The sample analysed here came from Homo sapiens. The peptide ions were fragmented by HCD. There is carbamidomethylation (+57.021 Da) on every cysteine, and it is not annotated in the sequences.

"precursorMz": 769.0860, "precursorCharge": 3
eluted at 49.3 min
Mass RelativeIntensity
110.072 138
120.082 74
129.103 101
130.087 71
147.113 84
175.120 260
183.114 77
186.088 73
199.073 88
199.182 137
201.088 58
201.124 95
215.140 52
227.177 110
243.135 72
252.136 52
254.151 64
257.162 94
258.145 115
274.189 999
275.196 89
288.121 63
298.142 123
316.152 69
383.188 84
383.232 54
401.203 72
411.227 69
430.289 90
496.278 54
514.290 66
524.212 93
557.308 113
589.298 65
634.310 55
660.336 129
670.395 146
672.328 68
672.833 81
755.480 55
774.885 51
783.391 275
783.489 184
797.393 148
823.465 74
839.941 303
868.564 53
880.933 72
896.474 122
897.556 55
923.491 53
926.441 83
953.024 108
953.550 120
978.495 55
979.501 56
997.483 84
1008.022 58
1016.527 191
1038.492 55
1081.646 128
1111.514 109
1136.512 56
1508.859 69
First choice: RLSAELLLGQLNAEHAEADVR (prob. 0.99)
Explained intensity: 58% | From protein: TGF-beta-activated kinase 1 and MAP3K7-binding protein 1 (TAB1, Q15750) | Protein's organism: Homo sapiens | Order taken from the database: R1-E5, L8-Q10, A18-D19
Fragment annotation: 110.07 imm H | 175.12 y1 | 183.11 internal LS-H2O | 186.09 internal GQ | 199.18 internal LL-CO | 201.09 internal AE | 201.12 internal LS | 215.14 internal EL-CO | 227.18 internal LL | 243.14 internal EL | 257.16 y2-NH3 | 274.19 y2 | 288.12 internal SAE | 383.23 b7-H2O²⁺ | 401.20 internal LSAE | 557.31 b5 | 589.30 y5 | 660.34 y6 | 670.40 b6 | 755.48 a7 | 783.49 b7 | 797.39 y7 | 823.47 b15²⁺ | 923.49 b17²⁺ | 926.44 y8 | 997.48 y9 | 1008.02 b19-NH3²⁺ | 1016.53 b19²⁺ | 1081.65 b10 | 1111.51 y10 | 1508.86 b14